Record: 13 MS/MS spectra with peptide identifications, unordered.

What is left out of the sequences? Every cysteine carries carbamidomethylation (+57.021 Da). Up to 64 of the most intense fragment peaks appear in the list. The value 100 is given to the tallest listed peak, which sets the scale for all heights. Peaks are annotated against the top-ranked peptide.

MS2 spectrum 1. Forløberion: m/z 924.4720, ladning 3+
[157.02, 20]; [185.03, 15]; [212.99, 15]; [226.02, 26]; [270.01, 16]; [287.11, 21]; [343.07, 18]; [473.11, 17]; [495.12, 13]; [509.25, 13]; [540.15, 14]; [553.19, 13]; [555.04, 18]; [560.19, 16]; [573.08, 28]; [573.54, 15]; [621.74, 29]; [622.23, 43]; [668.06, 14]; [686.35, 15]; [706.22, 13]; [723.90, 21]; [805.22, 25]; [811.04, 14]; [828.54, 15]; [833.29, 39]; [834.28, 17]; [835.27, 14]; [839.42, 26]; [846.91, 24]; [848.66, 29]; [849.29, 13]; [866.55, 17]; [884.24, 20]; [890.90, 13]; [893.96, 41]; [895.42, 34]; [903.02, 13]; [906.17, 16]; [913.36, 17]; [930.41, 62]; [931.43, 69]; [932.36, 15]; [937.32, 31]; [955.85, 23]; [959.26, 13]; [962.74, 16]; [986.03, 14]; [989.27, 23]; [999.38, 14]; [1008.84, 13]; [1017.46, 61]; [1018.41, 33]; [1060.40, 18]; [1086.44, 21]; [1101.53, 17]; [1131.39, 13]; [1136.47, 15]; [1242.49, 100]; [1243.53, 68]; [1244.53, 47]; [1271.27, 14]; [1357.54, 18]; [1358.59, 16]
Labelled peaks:
157.02	a2 or y1-H2O
185.03	b2
473.11	y4
509.25	y9++ or b10++
560.19	y5
621.74	y11++
828.54	y16++
833.29	y7
834.28	y7 M+1
913.36	y8-NH3
930.41	y8
999.38	b10-H2O or y9-H2O
1017.46	y9
1018.41	y9 M+1
1242.49	y11
1243.53	y11 M+1
1357.54	y12
1358.59	y12 M+1
Possible sequences:
1) ALPDGSTDLFVGAAVDPQSPSWSGLKR (prob. 0.90)
Molecular formula: C123H191N33O40; Precursor error: +0.6 ppm; Matched intensity: 37%; Source protein: Methylenetetrahydrofolate reductase (Tery_4692, Q10VR8); Protein positions: 145-171; Taxon: Trichodesmium erythraeum; Precursor neutral mass: 2770.394 Da

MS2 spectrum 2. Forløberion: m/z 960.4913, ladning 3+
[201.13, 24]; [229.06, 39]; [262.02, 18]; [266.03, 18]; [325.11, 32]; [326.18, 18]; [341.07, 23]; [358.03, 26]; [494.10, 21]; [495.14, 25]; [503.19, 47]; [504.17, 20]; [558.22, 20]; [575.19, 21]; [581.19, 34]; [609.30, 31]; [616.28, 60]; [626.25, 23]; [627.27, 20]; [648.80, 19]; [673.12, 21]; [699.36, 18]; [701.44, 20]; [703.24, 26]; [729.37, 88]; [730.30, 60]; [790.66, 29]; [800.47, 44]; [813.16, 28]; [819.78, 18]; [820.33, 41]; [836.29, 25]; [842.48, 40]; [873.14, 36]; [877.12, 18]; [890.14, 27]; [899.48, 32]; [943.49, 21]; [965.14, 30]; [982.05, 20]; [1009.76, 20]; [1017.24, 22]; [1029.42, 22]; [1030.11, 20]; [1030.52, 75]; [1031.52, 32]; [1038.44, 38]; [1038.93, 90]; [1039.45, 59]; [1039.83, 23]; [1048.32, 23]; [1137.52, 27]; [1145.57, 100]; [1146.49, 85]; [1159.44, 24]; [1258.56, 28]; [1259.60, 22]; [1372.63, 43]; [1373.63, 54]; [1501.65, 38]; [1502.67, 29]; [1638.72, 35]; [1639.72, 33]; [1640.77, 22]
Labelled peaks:
229.06	b2
341.07	b3-NH3
358.03	b3
503.19	y4
504.17	y4 M+1
616.28	y5
673.12	b6-NH3
729.37	y6
820.33	y14++
842.48	y7
943.49	y8
1030.52	y9
1031.52	y9 M+1
1038.93	y18++
1145.57	y10
1146.49	y10 M+1
1258.56	y11
1259.60	y11 M+1
1372.63	y12
1501.65	y13
1502.67	y13 M+1
1638.72	y14
1639.72	y14 M+1
Possible sequences:
1) LDEANM(+15.99)NPINIHENIDSTILILNTR (prob. 0.99)
Molecular formula: C122H203N35O43S; Precursor error: +0.9 ppm; Matched intensity: 48%; Source protein: histidine kinase (Tery_3575, Q10YL5); Protein positions: 322-346; Taxon: Trichodesmium erythraeum; Precursor neutral mass: 2878.452 Da

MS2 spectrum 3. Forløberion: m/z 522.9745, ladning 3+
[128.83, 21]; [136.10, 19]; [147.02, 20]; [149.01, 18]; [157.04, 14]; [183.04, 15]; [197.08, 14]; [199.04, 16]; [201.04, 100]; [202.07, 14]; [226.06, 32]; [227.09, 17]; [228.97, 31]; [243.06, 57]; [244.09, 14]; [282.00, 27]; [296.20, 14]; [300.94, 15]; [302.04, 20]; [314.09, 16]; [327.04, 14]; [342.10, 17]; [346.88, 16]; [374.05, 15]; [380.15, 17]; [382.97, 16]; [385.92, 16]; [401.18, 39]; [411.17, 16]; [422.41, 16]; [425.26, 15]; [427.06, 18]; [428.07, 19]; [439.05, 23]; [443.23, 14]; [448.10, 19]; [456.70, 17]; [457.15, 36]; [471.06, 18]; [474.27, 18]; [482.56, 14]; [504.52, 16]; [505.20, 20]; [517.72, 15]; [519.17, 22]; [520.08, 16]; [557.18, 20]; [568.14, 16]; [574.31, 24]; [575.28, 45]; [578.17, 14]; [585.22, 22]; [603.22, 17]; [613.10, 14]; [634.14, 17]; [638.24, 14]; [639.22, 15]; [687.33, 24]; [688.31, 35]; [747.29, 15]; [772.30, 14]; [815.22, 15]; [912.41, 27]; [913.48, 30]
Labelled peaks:
147.02	y1
201.04	a2
228.97	b2
314.09	a3
342.10	b3
374.05	y4
457.15	y9++
471.06	b4
557.18	y6-NH3
574.31	y6
687.33	y7
912.41	y9
Possible sequences:
1) DIIELAPQITVVGAK (prob. 0.99)
Molecular formula: C71H123N17O22; Precursor error: -0.8 ppm; Matched intensity: 26%; Source protein: Flavin reductase-like, FMN-binding (Tery_0302, Q119P3); Protein positions: 103-117; Taxon: Trichodesmium erythraeum; Precursor neutral mass: 1565.902 Da

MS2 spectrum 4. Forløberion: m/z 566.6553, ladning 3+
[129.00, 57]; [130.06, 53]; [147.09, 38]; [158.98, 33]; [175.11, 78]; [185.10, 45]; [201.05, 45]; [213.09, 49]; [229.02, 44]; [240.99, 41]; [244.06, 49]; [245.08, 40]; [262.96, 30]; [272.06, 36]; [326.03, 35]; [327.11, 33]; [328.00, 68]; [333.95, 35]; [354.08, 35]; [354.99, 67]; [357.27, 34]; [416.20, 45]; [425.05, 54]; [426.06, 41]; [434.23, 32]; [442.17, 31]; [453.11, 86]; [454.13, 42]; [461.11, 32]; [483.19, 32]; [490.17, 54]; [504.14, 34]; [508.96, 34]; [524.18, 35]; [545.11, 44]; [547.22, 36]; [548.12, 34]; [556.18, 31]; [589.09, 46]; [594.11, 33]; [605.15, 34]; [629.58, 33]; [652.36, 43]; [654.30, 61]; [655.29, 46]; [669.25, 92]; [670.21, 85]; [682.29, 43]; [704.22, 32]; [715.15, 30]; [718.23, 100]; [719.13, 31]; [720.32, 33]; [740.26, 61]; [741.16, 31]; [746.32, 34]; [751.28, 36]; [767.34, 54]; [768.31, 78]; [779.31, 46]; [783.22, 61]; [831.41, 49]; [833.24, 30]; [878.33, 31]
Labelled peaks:
129.00	y1-H2O
147.09	y1
244.06	y2
416.20	y7++
434.23	b8++
490.17	y4
556.18	b5
629.58	y11++
654.30	b12++
669.25	b6
718.23	y6
719.13	y6 M+1
768.31	b7
831.41	y7
Possible sequences:
1) NTKPDIVVLDIVM(+15.99)PK (prob. 0.99)
Molecular formula: C76H132N18O23S; Precursor error: +0.4 ppm; Matched intensity: 26%; Source protein: Response regulator receiver protein (Tery_3248, Q10ZG2); Protein positions: 43-57; Taxon: Trichodesmium erythraeum; Precursor neutral mass: 1696.944 Da

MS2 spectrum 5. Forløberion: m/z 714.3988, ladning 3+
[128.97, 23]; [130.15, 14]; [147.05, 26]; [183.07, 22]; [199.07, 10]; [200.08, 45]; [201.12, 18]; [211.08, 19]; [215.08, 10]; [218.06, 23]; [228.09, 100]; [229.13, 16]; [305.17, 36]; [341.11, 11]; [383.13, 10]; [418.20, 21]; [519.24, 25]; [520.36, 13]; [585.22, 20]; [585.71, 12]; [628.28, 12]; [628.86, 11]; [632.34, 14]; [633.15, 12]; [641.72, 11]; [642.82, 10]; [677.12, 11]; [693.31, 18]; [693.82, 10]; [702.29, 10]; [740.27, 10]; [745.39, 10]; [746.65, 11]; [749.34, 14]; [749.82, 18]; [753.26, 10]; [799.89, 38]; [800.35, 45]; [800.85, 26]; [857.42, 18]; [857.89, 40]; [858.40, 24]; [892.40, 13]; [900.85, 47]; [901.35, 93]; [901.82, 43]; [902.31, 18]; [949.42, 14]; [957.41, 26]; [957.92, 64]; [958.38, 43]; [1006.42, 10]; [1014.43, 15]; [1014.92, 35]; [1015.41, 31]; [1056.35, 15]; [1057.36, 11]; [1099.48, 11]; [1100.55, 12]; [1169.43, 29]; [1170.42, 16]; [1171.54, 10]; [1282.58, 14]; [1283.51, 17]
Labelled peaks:
147.05	y1
200.08	a2 or y2-H2O
211.08	b2-NH3
218.06	y2
228.09	b2
305.17	y3
341.11	b3
418.20	y4
519.24	y5
628.28	y11++
632.34	y6
693.31	y12++
740.27	b7-NH3 or y13-H2O++
745.39	y7
749.34	y13++
800.35	y14++
857.89	y15++
858.40	a8
901.35	y16++
957.92	y17++
1014.92	y18++
1099.48	y10
Possible sequences:
1) INLSDTLERPQEILTLSAK (prob. 0.99)
Molecular formula: C93H161N25O32; Precursor error: +0.3 ppm; Matched intensity: 48%; Source protein: Beta-ketoacyl synthase (Tery_3819, Q10Y11); Protein positions: 451-469; Taxon: Trichodesmium erythraeum; Precursor neutral mass: 2140.175 Da

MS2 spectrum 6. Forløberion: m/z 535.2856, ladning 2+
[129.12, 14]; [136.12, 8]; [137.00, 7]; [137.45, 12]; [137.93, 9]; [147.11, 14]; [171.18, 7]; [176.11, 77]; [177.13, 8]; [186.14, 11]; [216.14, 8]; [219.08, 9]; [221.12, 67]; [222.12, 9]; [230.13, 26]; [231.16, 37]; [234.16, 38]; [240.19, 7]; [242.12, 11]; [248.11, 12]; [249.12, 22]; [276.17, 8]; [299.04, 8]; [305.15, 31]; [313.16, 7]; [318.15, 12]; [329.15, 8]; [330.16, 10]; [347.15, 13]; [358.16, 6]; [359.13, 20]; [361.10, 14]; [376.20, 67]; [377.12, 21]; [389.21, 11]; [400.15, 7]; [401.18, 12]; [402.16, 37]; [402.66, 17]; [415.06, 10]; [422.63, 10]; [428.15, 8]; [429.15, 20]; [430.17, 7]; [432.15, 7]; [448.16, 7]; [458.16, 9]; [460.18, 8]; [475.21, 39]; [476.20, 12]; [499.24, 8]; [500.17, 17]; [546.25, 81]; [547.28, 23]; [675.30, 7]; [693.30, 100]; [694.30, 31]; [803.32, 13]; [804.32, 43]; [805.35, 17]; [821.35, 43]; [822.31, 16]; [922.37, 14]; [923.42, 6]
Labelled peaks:
129.12	y1-H2O
147.11	y1
221.12	a2
231.16	b2-H2O
234.16	y2
249.12	b2
305.15	y3
347.15	y7++
358.16	y4-H2O
359.13	b3-H2O or y4-NH3
376.20	y4
377.12	b3
458.16	y5-NH3
475.21	y5
476.20	y5 M+1
546.25	y6
547.28	y6 M+1
675.30	y7-H2O
693.30	y7
821.35	y8
822.31	y8 M+1
922.37	y9
923.42	b9
Possible sequences:
1) FTQFAVAASK (prob. 0.99)
Molecular formula: C50H76N12O14; Precursor error: -3.5 ppm; Matched intensity: 55%; Source protein: 3-oxoacyl-[acyl-carrier-protein] synthase 2 (Tery_0451, Q119B4); Protein positions: 77-86; Taxon: Trichodesmium erythraeum; Precursor neutral mass: 1068.557 Da

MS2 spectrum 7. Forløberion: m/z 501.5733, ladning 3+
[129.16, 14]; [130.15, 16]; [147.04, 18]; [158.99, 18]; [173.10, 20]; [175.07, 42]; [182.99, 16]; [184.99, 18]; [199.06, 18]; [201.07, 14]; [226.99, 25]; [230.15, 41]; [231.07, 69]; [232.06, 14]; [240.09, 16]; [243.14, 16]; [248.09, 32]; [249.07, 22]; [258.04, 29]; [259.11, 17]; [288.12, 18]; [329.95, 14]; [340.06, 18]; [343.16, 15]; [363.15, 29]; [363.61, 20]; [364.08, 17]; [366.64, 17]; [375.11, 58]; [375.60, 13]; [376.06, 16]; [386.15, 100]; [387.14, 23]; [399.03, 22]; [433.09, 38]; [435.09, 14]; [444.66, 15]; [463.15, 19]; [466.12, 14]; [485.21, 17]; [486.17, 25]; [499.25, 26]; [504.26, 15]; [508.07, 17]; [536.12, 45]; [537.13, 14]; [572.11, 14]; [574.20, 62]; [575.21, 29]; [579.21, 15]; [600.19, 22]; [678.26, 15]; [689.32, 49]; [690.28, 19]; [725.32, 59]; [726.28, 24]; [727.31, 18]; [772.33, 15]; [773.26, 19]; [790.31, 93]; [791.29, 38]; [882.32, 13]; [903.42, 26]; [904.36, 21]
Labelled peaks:
158.99	immonium W
175.07	y1
288.12	y2
375.11	y3
435.09	a3
463.15	b3
485.21	y4-H2O
486.17	y4-NH3
574.20	y5
575.21	y5 M+1
600.19	b4
678.26	y11++
689.32	y6
690.28	y6 M+1
790.31	y7
791.29	y7 M+1
903.42	y8
Possible sequences:
1) M(+15.99)EWHITDAQSLR (prob. 0.99)
Molecular formula: C64H99N19O21S; Precursor error: -0.2 ppm; Matched intensity: 34%; Source protein: Precorrin-8X methylmutase (Tery_3745, Q10Y76); Protein positions: 1-12; Taxon: Trichodesmium erythraeum; Precursor neutral mass: 1501.698 Da

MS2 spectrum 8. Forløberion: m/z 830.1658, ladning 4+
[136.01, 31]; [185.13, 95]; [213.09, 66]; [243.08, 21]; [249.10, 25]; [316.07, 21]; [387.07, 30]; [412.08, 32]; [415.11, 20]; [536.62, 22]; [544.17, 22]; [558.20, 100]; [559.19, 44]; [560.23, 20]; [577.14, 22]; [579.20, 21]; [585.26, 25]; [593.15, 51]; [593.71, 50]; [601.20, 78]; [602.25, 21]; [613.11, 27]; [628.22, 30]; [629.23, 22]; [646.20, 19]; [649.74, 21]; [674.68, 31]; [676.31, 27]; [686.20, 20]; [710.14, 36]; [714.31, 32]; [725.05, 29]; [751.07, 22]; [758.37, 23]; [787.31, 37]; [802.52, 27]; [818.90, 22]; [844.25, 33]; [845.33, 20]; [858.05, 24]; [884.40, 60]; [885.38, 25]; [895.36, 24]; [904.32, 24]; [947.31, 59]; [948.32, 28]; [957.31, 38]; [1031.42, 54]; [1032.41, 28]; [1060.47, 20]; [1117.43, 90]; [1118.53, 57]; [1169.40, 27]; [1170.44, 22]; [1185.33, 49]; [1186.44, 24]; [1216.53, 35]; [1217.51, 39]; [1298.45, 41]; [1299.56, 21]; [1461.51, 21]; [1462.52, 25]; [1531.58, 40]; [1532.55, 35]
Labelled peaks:
136.01	immonium Y
185.13	a2
213.09	b2
558.20	y5
559.19	y5 M+1
585.26	b11++
686.20	y6
787.31	y7
895.36	y16-H2O++
904.32	y16++
947.31	y8
948.32	y8 M+1
1060.47	y9
1117.43	y10
1118.53	y10 M+1
1169.40	b11
1170.44	b11 M+1
1216.53	y11
1531.58	y14
1532.55	y14 M+1
Possible sequences:
1) IVIGEGERDEAPMLYIGEEVGICTQPDAKK (prob. 0.90)
Molecular formula: C143H233N37O49S2; Precursor error: +0.7 ppm; Matched intensity: 40%; Source protein: D-fructose 1,6-bisphosphatase class 2/sedoheptulose 1,7-bisphosphatase (Tery_0948, Q117I5); Protein positions: 53-82; Taxon: Trichodesmium erythraeum; Precursor neutral mass: 3316.634 Da

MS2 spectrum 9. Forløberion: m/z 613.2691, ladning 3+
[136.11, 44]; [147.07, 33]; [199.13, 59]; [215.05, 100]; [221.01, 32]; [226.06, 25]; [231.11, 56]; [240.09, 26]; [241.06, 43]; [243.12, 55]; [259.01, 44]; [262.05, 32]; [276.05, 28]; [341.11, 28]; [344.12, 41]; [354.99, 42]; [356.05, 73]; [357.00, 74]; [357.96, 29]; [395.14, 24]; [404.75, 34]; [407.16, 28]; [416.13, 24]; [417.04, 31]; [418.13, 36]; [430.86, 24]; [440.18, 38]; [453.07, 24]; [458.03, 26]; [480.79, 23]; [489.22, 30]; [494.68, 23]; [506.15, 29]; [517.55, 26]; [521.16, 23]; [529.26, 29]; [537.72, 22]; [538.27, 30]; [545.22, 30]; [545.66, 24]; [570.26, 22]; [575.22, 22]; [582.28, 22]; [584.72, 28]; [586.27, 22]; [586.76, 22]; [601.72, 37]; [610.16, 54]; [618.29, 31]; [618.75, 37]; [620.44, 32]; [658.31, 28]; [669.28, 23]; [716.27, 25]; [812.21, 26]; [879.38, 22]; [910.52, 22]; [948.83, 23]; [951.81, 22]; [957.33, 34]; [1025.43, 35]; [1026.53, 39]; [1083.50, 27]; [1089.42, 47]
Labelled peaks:
147.07	y1
215.05	a2
243.12	b2
276.05	y2-H2O
344.12	a3
430.86	y7++
480.79	b8-H2O++
521.16	y4
545.22	y9++
618.75	y10++
658.31	y5
669.28	y11++
716.27	b12++
1089.42	y9
Possible sequences:
1) IEEETFDNSDHINM(+15.99)K (prob. 0.99)
Molecular formula: C76H116N20O31S; Precursor error: +1.0 ppm; Matched intensity: 24%; Source protein: Riboflavin biosynthesis protein RibBA (ribBA, Q10WC5); Protein positions: 426-440; Taxon: Trichodesmium erythraeum; Precursor neutral mass: 1836.785 Da

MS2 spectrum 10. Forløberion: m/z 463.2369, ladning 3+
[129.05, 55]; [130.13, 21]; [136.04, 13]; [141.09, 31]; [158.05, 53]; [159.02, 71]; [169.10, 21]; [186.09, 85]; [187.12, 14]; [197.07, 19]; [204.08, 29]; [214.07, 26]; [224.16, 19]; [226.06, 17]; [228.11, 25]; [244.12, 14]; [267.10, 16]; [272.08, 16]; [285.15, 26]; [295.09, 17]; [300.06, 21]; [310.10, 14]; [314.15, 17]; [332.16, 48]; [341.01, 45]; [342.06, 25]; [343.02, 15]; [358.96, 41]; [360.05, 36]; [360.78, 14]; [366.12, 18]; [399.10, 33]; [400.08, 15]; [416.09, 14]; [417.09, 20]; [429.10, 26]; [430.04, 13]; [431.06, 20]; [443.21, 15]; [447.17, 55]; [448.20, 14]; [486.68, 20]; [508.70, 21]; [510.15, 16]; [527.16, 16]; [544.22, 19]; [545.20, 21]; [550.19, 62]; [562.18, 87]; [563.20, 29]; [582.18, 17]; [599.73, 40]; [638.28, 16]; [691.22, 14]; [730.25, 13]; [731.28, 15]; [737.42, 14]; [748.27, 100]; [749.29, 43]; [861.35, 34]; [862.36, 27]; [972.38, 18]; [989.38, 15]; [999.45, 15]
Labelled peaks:
129.05	y1-H2O
158.05	a2
159.02	immonium W
186.09	b2 or y2-H2O
204.08	y2
224.16	y4++
272.08	a3
300.06	b3
314.15	y3-H2O
332.16	y3
399.10	b4
431.06	y7++
447.17	y4
448.20	y4 M+1
510.15	b5-NH3
527.16	b5
544.22	y5-H2O
545.20	y5-NH3 or y9++
562.18	y5
563.20	y5 M+1
731.28	y6-NH3
748.27	y6
749.29	y6 M+1
861.35	y7
972.38	y8-NH3
989.38	y8
Possible sequences:
1) NANVQIWDDKGK (prob. 0.99)
Molecular formula: C60H94N18O20; Precursor error: -0.2 ppm; Matched intensity: 53%; Source protein: Peptidase-like (Tery_1892, Q114C6); Protein positions: 177-188; Taxon: Trichodesmium erythraeum; Precursor neutral mass: 1386.689 Da

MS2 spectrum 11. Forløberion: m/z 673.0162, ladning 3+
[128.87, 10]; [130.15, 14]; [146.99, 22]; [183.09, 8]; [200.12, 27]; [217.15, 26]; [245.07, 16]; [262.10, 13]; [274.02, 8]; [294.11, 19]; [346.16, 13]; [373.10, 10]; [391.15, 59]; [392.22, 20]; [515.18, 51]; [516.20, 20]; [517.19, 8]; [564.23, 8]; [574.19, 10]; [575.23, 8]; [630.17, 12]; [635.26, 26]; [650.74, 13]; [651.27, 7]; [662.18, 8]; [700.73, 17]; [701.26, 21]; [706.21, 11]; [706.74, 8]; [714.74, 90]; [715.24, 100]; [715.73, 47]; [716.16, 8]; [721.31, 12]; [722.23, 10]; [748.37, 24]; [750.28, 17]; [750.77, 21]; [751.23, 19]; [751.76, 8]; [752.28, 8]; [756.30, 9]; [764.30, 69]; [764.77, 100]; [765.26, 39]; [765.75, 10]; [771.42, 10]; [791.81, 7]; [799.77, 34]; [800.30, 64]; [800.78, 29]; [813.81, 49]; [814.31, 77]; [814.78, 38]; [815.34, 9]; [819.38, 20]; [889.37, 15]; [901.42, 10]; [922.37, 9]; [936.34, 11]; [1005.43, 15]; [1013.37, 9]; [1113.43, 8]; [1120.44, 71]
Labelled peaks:
146.99	y1
294.11	y2
373.10	y3-H2O
391.15	y3
392.22	y3 M+1
515.18	b5
516.20	b5 M+1
630.17	b6
650.74	b12++
701.26	y6-NH3
715.24	b13++
764.77	b14++
814.31	b15++
936.34	b17++
Possible sequences:
1) RSGVDDRPLSSEEVVPFK (prob. 0.90)
Molecular formula: C87H141N25O30; Precursor error: -0.4 ppm; Matched intensity: 34%; Source protein: Uncharacterized protein (Tery_5011, Q10V01); Protein positions: 234-251; Taxon: Trichodesmium erythraeum; Precursor neutral mass: 2016.027 Da

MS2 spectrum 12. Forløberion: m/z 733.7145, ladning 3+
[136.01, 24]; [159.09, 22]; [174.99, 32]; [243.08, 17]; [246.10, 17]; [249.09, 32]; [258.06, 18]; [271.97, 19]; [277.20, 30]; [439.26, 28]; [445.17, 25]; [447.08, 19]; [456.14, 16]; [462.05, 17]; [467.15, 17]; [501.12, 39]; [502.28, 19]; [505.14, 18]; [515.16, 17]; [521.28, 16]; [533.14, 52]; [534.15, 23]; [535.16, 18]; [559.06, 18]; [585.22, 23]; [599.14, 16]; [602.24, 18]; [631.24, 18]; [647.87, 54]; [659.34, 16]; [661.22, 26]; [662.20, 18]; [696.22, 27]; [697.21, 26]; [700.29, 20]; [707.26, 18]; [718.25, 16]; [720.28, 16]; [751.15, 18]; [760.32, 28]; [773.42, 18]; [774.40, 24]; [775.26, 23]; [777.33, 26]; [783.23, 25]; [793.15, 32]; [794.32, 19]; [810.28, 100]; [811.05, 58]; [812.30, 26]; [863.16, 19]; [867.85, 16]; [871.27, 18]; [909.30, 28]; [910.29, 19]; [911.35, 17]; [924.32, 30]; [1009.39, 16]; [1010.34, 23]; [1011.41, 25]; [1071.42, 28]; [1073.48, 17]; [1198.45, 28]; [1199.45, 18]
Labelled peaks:
136.01	immonium Y
174.99	y1
246.10	y2
249.09	a2
462.05	y4
501.12	b4-H2O
515.16	y5-H2O
533.14	y5
534.15	y5 M+1
696.22	y6
720.28	y14++
760.32	b6
777.33	y15++
810.28	y7
909.30	y8
910.29	y8 M+1
1010.34	y9
1198.45	y11
1199.45	y11 M+1
Possible sequences:
1) YLLEQLAGISTTVNYASEAR (prob. 0.99)
Molecular formula: C97H155N25O33; Precursor error: -0.1 ppm; Matched intensity: 36%; Source protein: Glutamine--fructose-6-phosphate aminotransferase [isomerizing] (glmS, Q119B0); Protein positions: 330-349; Taxon: Trichodesmium erythraeum; Precursor neutral mass: 2198.122 Da

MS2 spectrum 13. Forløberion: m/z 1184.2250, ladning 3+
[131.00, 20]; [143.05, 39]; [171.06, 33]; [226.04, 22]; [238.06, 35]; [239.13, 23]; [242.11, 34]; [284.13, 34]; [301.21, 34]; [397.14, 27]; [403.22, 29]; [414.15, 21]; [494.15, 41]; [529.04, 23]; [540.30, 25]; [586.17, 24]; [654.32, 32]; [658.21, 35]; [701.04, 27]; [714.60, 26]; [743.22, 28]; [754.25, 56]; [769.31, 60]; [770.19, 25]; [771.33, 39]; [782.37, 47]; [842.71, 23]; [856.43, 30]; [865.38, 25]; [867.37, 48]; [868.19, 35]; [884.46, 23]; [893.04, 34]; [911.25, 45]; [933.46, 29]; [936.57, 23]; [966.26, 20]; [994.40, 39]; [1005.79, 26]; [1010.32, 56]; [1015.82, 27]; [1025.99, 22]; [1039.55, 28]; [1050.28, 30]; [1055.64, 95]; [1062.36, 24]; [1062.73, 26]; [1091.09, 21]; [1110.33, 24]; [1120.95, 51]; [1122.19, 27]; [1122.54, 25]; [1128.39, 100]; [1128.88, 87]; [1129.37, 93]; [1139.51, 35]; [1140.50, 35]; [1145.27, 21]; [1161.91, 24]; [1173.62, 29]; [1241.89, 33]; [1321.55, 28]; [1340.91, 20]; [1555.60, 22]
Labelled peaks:
143.05	a2
171.06	b2
284.13	b3
403.22	y3
540.30	y4
654.32	y5
782.37	y6
867.37	b16-H2O++
911.25	y7
1010.32	y8
1015.82	y17++
1122.54	y9-NH3
1128.39	y19++
1139.51	y9
1241.89	y21++
1321.55	y11-H2O
1555.60	y13
Possible sequences:
1) AVLQPQNGNFLIPEDDEDESSIEVEQNHRLD (prob. 0.90)
Molecular formula: C150H232N42O58; Precursor error: +1.0 ppm; Matched intensity: 30%; Source protein: Uncharacterized protein (Tery_2286, Q112R3); Protein positions: 180-210; Taxon: Trichodesmium erythraeum; Precursor neutral mass: 3549.653 Da

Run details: The sample is from Trichodesmium erythraeum IMS101. Experimental condition: strain: IMS101. Digest: trypsin. Measured on Orbitrap Fusion. Low-resolution MS/MS; allow 0.5 m/z on fragment masses.